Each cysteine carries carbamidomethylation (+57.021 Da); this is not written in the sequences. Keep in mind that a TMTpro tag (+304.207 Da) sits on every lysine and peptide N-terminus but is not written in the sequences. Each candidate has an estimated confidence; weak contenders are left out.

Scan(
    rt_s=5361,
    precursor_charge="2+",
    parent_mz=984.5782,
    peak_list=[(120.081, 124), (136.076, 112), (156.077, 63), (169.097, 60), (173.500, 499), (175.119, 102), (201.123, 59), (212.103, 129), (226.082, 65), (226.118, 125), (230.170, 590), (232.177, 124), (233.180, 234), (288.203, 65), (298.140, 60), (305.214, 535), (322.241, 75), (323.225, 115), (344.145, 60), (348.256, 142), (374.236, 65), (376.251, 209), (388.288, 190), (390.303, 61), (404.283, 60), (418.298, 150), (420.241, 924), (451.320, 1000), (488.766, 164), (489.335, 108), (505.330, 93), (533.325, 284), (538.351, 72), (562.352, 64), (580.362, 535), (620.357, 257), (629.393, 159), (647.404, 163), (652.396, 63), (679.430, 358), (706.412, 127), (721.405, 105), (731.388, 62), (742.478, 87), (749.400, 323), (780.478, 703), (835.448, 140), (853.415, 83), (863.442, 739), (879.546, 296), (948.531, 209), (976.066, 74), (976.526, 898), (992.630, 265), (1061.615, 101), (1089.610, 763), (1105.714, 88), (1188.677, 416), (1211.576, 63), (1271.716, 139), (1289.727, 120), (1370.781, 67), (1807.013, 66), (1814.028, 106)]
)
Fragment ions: y1 +K (451.320), y2 +E (580.362), y3 +V (679.430), y4 +T (780.478), y5 +V (879.546), y6 +L (992.630), y7 +L (1105.714), b1 +D (420.241), b2 +L (533.325), b3 +S (620.357), b4 +E (749.400), b5 +N (863.442), b6 +L (976.526), b7 +L (1089.610), b8 +V (1188.677), b9 +T (1289.727), y2-H2O (562.352), b4-H2O (731.388), b9-H2O (1271.716), b10-H2O (1370.781), a2 (505.330), a4 (721.405), a5 (835.448), a6 (948.531), a7 (1061.615), prec-NH3²⁺ (976.066), int. LS (201.123), cleaved tag (305.214)
Peptide call: DLSENLLVTVEK
Certainty: 99%
Chemical formula: C75[13C]14H152N16[15N]4O28; Monoisotopic mass: 1967.1436 Da; Intensity explained: 67%; Cleavages seen: 11 of 11; Species: Rattus norvegicus; Measured neutral mass: 1967.142 Da; Residues the ladder does not order: none

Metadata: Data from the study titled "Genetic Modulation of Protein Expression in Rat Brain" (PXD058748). The sample was prepared from Rattus norvegicus. The sample: material: whole brain. Cleaved with trypsin. Spectra from Orbitrap Fusion, fragmentation method HCD.